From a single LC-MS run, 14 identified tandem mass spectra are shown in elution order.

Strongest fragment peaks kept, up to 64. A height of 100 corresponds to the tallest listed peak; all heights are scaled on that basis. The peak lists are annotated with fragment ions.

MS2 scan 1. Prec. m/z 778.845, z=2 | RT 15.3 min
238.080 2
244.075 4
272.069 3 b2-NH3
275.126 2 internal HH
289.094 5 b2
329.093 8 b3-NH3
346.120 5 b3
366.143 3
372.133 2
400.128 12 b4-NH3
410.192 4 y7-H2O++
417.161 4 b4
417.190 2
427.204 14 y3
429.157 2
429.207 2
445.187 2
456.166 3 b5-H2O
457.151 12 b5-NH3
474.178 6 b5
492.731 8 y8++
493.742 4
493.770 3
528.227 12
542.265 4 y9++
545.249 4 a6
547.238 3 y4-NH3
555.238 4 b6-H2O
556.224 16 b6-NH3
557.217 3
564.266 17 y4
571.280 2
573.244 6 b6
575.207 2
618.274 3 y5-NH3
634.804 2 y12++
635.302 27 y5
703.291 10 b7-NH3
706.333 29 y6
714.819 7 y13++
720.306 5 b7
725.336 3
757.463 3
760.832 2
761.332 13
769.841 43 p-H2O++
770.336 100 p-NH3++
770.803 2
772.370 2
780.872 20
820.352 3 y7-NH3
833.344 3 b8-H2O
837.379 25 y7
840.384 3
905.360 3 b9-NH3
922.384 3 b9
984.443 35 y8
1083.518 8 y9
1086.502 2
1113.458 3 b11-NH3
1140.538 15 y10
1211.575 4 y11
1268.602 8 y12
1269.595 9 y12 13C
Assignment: QC[+57.0215]GAGVFMAAHHDR (secure, 99%)
Formula: C64H97N23O19S2
Cleavages seen: 11 of 13
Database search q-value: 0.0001

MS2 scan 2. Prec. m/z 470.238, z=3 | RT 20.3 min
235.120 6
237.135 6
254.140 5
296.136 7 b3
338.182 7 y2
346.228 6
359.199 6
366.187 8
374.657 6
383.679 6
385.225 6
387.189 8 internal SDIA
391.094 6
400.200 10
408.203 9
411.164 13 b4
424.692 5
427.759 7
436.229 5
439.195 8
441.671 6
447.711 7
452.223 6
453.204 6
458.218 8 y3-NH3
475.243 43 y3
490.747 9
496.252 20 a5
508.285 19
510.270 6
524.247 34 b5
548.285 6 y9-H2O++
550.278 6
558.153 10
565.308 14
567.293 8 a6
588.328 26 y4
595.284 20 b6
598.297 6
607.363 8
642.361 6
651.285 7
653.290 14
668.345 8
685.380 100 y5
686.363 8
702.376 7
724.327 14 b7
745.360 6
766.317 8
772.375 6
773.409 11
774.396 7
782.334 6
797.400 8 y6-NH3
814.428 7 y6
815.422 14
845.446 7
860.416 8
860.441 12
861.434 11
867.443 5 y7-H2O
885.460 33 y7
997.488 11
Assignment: AHSDIAEPLHYR (secure, 99%)
Formula: C62H93N19O19
Cleavages seen: 8 of 11
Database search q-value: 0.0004

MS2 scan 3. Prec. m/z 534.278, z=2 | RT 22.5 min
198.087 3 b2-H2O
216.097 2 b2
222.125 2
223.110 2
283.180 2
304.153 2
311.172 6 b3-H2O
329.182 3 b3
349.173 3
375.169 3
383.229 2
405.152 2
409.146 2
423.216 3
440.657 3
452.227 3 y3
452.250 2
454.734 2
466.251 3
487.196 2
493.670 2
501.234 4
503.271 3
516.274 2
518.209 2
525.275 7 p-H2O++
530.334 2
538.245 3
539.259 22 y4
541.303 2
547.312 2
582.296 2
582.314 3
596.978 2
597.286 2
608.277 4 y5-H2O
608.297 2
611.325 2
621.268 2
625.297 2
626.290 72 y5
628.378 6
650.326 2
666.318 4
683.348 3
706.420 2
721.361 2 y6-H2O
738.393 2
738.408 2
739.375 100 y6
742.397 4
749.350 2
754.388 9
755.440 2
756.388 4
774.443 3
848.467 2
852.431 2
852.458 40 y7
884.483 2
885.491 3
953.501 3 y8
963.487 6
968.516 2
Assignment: NTIISSYNR (secure, 99%)
Formula: C45H74N14O16
Cleavages seen: 6 of 8
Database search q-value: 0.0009

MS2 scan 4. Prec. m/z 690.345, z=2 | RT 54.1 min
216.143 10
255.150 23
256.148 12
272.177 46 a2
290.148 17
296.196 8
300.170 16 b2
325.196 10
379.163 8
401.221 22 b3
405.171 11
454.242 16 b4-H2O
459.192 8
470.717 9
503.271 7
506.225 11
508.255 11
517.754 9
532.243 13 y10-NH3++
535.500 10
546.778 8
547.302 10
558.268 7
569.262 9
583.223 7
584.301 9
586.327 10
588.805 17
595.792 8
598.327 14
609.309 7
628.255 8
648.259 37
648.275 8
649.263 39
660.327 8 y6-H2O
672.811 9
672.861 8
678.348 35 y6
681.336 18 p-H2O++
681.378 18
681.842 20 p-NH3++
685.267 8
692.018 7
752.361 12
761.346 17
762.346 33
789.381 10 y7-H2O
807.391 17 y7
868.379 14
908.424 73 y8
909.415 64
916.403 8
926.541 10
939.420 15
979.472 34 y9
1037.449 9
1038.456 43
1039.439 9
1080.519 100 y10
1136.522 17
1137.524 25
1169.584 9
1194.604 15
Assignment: WITATEPFEGTK (probable, 90%)
Formula: C64H94N14O20
Cleavages seen: 5 of 11
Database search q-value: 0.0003

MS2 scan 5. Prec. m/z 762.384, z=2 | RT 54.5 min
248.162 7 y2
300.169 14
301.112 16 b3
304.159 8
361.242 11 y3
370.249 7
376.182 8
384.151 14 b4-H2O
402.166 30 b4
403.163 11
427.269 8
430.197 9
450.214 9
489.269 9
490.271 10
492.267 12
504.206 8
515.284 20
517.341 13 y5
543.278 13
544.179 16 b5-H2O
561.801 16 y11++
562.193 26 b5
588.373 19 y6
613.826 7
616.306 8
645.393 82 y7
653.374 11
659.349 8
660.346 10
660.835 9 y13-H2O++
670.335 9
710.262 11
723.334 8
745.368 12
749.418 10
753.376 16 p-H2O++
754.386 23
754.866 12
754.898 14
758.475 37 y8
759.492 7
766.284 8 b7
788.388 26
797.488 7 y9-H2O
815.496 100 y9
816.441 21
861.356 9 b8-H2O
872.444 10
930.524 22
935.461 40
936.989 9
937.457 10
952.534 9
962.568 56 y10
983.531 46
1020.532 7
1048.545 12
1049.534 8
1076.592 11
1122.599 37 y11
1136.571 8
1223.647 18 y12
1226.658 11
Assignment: ANDTC[+57.0215]FGLGAGVITK (secure, 99%)
Formula: C65H106N18O22S
Cleavages seen: 10 of 14
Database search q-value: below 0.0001

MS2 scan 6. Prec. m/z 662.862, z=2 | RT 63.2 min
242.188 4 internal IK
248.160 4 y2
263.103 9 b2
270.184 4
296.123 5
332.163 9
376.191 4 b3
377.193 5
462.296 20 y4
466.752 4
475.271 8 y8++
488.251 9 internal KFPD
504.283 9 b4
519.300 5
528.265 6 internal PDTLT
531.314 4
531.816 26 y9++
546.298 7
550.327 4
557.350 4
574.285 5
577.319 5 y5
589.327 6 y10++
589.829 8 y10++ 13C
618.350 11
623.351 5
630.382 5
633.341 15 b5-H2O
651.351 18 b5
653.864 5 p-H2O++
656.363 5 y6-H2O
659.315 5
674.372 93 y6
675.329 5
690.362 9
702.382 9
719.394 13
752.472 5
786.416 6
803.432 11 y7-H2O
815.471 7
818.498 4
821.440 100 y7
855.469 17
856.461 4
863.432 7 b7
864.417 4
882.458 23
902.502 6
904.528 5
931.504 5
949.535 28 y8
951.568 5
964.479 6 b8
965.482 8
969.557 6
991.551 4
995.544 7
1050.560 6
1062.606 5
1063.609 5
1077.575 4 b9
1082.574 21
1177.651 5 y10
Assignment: FDIKFPDTLTK (secure, 99%)
Formula: C63H97N13O18
Cleavages seen: 9 of 10
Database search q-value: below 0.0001

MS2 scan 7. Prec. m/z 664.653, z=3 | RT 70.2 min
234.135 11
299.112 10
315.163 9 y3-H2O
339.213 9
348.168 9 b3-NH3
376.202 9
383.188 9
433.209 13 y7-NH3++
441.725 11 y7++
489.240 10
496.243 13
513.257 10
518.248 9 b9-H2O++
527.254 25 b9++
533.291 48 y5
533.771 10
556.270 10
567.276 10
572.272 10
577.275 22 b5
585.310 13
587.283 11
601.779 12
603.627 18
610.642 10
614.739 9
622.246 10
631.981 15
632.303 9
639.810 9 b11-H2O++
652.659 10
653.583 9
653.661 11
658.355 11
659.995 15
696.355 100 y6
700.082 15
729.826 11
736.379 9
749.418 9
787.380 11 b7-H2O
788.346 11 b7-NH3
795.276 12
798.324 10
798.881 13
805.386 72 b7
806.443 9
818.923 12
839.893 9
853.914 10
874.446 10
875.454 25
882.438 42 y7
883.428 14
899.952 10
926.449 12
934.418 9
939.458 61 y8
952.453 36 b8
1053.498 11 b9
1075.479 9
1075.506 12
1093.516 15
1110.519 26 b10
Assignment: QVHPDLDFTGWYTVEGK (probable, 90%)
Formula: C92H130N22O28
Cleavages seen: 7 of 16
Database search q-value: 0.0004

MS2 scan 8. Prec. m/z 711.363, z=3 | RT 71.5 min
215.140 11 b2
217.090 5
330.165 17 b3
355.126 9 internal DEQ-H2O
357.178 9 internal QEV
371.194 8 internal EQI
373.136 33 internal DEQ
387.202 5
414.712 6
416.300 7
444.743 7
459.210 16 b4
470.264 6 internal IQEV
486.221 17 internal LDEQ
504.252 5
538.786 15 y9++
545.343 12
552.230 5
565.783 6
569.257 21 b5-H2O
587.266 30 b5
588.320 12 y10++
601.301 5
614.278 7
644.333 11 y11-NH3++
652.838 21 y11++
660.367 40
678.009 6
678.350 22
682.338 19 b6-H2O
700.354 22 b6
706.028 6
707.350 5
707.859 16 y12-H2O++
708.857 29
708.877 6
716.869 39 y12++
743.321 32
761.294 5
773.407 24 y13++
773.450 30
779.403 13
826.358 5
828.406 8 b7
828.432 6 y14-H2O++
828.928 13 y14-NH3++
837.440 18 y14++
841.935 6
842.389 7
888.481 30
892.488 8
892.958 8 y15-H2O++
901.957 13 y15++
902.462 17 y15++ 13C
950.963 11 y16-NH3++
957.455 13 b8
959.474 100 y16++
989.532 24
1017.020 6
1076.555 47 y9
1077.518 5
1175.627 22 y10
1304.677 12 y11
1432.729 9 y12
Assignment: TLDEQIQEVTTDIDEVKR (probable, 90%)
Formula: C89H150N24O36
Cleavages seen: 8 of 17
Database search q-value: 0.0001

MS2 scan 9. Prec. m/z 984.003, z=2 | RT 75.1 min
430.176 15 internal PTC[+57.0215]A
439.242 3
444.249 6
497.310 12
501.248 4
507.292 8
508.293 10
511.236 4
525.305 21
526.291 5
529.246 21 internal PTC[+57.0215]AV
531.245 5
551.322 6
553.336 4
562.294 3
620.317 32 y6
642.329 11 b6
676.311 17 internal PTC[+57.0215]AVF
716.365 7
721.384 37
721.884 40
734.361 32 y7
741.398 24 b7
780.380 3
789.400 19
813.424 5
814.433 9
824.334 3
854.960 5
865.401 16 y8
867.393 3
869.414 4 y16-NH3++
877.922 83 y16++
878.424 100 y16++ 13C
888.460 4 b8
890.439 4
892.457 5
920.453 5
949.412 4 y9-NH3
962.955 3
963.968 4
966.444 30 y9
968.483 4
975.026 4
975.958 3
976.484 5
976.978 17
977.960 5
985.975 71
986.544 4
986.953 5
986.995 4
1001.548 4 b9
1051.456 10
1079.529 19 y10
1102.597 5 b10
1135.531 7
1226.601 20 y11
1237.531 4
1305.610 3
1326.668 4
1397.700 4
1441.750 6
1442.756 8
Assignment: LVPTC[+57.0215]AVFITMNPGYAGR (probable, 90%)
Formula: C88H139N23O24S2
Cleavages seen: 8 of 17
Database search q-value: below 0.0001

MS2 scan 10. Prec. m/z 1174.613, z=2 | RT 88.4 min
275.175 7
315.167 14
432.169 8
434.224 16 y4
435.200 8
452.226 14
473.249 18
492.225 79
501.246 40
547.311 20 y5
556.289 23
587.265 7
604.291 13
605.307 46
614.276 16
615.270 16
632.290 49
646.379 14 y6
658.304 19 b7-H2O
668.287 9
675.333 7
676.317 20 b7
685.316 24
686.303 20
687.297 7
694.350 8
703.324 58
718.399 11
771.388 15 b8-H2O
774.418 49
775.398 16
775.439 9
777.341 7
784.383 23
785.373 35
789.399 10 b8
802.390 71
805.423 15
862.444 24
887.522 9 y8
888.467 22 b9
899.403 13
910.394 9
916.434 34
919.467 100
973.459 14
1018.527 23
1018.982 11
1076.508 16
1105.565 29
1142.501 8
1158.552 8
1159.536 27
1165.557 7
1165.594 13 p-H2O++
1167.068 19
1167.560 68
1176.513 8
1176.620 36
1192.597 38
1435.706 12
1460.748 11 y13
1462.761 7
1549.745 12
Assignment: LTSTEGSLVEDESLIQVLADTK (probable, 90%)
Formula: C100H170N24O40
Cleavages seen: 7 of 21
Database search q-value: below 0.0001

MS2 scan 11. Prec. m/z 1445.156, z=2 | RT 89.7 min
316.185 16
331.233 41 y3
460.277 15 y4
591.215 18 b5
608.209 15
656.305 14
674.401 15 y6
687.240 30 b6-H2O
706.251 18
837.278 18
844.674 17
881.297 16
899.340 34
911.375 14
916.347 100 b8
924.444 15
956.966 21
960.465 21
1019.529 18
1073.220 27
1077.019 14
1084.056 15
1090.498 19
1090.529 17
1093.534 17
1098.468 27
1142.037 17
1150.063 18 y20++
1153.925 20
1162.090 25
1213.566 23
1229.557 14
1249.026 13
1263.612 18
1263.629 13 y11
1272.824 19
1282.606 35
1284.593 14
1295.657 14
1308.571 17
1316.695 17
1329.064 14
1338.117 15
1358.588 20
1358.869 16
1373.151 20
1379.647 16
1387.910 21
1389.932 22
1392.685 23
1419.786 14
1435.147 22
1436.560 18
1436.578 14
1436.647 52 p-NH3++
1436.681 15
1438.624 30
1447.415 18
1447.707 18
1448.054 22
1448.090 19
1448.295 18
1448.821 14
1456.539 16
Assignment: ESQMDNPNPQWLADSSWDNITELAK (probable, 90%)
Formula: C124H185N33O45S
Cleavages seen: 6 of 24
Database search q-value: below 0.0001

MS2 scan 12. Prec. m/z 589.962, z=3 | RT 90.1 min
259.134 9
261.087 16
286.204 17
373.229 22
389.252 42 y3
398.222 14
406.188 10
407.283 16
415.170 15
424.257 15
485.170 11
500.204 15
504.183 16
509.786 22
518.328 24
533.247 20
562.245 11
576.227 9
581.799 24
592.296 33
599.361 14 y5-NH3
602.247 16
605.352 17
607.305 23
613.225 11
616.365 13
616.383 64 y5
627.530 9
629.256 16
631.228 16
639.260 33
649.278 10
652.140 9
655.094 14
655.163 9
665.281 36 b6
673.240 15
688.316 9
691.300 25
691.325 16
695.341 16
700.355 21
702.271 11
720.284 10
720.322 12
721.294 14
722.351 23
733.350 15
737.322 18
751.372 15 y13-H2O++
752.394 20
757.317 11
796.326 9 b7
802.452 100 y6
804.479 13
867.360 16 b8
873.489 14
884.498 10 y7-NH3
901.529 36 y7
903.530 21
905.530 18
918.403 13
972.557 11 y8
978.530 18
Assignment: FTSAEEMAVWNLLTR (probable, 90%)
Formula: C79H122N20O24S
Cleavages seen: 6 of 14
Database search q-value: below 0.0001

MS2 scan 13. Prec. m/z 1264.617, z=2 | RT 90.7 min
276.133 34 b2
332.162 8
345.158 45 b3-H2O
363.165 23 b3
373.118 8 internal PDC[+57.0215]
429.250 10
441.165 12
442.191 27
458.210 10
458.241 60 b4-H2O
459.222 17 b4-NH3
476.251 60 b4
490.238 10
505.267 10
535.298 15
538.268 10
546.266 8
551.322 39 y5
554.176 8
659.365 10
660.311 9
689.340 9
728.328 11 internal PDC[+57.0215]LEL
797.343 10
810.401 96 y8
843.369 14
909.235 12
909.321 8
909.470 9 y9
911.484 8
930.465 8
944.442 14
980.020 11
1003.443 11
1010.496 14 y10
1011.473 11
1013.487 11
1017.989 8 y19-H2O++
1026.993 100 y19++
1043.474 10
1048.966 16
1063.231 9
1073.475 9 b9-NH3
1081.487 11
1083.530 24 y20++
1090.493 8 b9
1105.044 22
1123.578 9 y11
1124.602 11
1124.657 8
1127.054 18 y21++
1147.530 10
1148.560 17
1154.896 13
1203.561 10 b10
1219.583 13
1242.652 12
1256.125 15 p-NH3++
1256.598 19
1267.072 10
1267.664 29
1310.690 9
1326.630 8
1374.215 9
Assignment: FQSIPDC[+57.0215]LELDSLTVSGDVTFGK (probable, 90%)
Formula: C111H174N26O39S
Cleavages seen: 10 of 22
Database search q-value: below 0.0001

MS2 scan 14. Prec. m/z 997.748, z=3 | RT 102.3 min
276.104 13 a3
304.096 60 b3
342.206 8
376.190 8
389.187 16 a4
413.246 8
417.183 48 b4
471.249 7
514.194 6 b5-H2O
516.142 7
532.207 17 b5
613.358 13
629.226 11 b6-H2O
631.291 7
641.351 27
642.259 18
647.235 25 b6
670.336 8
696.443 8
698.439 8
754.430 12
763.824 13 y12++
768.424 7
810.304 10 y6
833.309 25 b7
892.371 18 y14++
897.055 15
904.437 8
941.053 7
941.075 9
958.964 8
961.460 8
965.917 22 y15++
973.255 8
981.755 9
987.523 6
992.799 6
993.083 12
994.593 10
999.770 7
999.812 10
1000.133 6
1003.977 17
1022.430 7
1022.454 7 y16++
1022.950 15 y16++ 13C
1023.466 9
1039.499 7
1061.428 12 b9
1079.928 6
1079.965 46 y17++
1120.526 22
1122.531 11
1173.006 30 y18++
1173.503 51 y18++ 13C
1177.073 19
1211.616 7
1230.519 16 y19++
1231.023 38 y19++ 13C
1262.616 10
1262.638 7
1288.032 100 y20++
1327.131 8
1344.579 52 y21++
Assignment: DGMIDDWDLFEQIMSHTFDC[+57.0215]LC[+57.0215]DK (probable, 90%)
Formula: C128H187N31O44S4
Cleavages seen: 10 of 23
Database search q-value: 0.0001

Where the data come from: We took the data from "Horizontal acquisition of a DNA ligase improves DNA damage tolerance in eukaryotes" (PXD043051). The sample was taken from Adineta vaga. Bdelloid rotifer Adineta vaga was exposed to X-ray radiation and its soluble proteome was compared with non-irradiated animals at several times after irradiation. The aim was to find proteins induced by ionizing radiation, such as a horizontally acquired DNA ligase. Digestion enzyme: trypsin. Instrument of acquisition: timsTOF Pro.